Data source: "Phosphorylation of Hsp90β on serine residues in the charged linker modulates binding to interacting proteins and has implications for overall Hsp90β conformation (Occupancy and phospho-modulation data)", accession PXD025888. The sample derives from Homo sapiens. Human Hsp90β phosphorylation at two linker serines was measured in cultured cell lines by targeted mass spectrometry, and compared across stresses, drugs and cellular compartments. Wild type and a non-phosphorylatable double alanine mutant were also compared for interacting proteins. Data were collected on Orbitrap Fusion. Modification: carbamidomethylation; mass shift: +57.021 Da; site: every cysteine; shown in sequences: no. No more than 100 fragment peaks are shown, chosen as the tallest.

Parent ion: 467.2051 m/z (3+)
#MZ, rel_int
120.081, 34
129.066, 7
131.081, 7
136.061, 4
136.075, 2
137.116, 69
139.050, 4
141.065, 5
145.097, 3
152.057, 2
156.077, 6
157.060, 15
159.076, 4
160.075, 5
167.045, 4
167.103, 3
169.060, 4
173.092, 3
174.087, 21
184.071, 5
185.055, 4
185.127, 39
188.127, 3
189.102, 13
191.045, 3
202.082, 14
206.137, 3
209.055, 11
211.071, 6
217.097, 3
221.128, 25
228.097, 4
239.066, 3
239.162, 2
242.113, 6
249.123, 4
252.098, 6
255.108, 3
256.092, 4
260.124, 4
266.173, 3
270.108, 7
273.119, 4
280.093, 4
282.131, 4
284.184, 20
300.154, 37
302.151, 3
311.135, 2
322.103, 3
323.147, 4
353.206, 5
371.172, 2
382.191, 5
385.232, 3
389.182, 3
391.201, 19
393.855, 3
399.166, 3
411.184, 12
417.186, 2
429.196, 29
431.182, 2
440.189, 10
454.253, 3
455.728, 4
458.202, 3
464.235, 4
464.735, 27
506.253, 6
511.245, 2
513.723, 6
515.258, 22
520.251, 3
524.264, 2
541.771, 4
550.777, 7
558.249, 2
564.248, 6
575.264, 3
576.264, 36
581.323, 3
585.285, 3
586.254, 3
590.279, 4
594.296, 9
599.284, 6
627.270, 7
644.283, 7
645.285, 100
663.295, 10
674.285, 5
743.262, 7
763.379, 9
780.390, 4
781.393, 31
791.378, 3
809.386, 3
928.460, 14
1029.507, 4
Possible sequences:
* NSATFK(+8)S(ph)FEDR(+10), probability 99%
PTMs: a heavy SILAC label on K6, phosphorylation on S7 and a heavy SILAC label on R11
Elemental formula: C44[13C]12H85N10[15N]6O23P
Monoisotopic mass: 1398.5936 Da
Error: -0.1 ppm
Intensity explained: 64%
Bonds covered: 9 of 10
Source protein: Tumor protein D54 (TPD52L2, O43399)
Organism: Homo sapiens
Stretches of unproven order: N1-S2
Peaks accounted for: immonium F at 120.081, SA-CO internal at 131.081, SA-H2O internal at 141.065, AT-CO internal at 145.097, SA internal at 159.076, AT internal at 173.092, a2+ at 174.087, b2-H2O+ at 184.071, b2-NH3+ at 185.055, y1+ at 185.127, b2+ at 202.082, TF-CO internal at 221.128, SAT-H2O internal at 242.113, TF internal at 249.123, b3-H2O+ at 255.108, b3-NH3+ at 256.092, SAT internal at 260.124, b3+ at 273.119, FK(+8) internal at 284.184, y2+ at 300.154, y5-H3PO4++ at 323.147, TFK(+8) internal at 385.232, y6-H3PO4++ at 391.201, y3-H2O+ at 411.184, y3+ at 429.196, y6-H2O++ at 431.182, y6++ at 440.189, y7-H3PO4++ at 464.735, y7++ at 513.723, y8-H3PO4++ at 515.258, y9-H3PO4++ at 550.777, y4-H2O+ at 558.249, y8++ at 564.248, y4+ at 576.264, y10-H3PO4++ at 594.296, y5-H3PO4+ at 645.285, y5+ at 743.262, y6-H3PO4+ at 781.393, y7-H3PO4+ at 928.460, y8-H3PO4+ at 1029.507